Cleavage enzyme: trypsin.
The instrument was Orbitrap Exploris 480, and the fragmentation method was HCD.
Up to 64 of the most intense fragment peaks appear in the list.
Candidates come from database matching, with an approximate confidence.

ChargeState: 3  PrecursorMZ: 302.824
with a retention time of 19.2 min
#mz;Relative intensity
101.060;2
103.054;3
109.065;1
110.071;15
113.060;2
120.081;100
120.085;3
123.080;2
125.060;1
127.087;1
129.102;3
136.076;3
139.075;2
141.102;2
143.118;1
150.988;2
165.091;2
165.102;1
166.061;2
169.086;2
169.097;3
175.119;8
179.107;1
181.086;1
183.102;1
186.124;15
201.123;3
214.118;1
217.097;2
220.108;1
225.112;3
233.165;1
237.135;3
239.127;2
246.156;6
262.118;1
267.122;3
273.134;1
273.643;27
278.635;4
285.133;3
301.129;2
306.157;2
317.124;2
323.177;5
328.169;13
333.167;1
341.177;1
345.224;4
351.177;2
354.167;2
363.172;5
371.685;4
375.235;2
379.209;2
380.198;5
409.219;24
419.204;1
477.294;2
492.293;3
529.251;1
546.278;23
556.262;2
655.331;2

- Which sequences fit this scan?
  FNVHYAR (near certain, 99%)

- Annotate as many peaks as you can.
  110.071 is immonium H, 120.081 is immonium F, 136.076 is immonium Y, 175.119 is y1, 186.124 is internal NV-CO, 214.118 is internal NV, 237.135 is internal VH, 246.156 is y2, 262.118 is b2, 273.134 is internal HY-CO, 273.643 is y4(2+), 301.129 is internal HY, 323.177 is y5(2+), 351.177 is internal NVH, 371.685 is y6-NH3(2+), 380.198 is y6(2+), 409.219 is y3, 529.251 is y4-NH3, 546.278 is y4

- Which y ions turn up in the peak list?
  y1, y2, y3, y4, y5 and y6.

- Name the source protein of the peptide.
  L-glutamate gamma-semialdehyde dehydrogenase (pruA, A0AA37BV03, Streptomyces albidoflavus), residues 151 to 157.

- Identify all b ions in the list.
  b2.